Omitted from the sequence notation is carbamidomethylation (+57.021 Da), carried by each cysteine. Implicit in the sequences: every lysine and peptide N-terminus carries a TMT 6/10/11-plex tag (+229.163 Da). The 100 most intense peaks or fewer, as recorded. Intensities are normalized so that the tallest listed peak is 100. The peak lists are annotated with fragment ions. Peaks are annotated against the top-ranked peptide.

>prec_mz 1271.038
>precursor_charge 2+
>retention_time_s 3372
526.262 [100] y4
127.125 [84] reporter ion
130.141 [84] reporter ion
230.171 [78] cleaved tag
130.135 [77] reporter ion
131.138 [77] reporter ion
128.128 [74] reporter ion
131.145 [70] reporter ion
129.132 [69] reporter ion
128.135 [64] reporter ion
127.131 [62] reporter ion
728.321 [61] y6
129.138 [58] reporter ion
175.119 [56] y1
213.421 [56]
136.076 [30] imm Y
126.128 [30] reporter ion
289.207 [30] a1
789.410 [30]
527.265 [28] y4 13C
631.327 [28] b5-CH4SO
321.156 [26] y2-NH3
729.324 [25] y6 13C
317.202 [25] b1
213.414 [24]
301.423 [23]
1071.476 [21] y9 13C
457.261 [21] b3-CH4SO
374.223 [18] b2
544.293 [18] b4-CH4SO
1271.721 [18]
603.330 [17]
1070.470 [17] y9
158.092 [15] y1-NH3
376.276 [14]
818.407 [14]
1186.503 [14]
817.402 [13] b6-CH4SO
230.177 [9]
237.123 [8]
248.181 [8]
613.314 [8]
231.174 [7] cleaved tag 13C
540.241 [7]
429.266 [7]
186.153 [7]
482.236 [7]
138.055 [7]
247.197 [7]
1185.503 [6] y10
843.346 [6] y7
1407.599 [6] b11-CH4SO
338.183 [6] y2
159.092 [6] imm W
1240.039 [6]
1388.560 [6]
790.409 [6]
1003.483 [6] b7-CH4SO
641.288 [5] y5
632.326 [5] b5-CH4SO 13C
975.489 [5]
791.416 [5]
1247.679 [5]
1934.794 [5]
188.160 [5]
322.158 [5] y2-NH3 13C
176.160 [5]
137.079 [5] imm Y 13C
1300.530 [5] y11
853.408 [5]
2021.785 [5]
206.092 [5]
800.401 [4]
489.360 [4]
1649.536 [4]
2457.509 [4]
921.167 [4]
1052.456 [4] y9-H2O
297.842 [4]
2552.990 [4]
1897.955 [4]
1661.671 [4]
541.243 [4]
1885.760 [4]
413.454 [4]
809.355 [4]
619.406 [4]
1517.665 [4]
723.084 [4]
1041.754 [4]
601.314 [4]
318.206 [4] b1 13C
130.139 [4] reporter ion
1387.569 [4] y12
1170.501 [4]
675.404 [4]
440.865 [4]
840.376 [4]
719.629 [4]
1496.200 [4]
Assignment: SGM(ox)SSWWSSDDNLDSDSTYR
Match confidence: almost certain, 98%
Alternative assignments: nothing close
Mods: oxidation on M3
Theoretical neutral mass: 2540.0601 Da
Intensity explained: 77%
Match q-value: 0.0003
Taxon: Mus musculus
Measured neutral mass: 2540.061 Da
Order taken from the database: M3-S8, N12-L13, S17-T18

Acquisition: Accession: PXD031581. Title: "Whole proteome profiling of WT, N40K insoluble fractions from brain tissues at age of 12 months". The material is from Mus musculus. The sample: run type: fraction series; material: hippocampus; time: 12 months of age; extract: RIPA-insoluble fraction (8 M urea, 2% SDS); tmt mix: wild type and N40K transgenic; fraction: 34. Digested with trypsin. The spectra come from Q Exactive HF, and fragmentation was by HCD.